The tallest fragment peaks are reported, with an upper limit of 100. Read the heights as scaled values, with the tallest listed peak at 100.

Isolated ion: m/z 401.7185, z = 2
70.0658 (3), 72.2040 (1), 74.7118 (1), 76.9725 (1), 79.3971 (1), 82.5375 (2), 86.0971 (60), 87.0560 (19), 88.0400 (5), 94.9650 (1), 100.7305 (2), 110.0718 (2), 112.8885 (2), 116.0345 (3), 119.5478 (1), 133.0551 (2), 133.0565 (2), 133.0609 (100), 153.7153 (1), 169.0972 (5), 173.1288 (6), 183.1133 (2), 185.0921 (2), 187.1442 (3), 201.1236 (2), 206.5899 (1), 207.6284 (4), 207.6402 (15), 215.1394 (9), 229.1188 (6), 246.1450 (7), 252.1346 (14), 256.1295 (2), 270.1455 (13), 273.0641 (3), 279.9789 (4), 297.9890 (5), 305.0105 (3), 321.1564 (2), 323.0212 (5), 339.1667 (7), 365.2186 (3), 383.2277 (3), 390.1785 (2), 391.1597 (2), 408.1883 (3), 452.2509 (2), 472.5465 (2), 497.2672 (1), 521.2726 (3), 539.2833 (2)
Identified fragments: none
Match: unidentified
Neutral mass: 801.422 Da

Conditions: Peptides were generated by digestion with trypsin. Peptides were fragmented with HCD and the spectra were recorded on Q Exactive HF.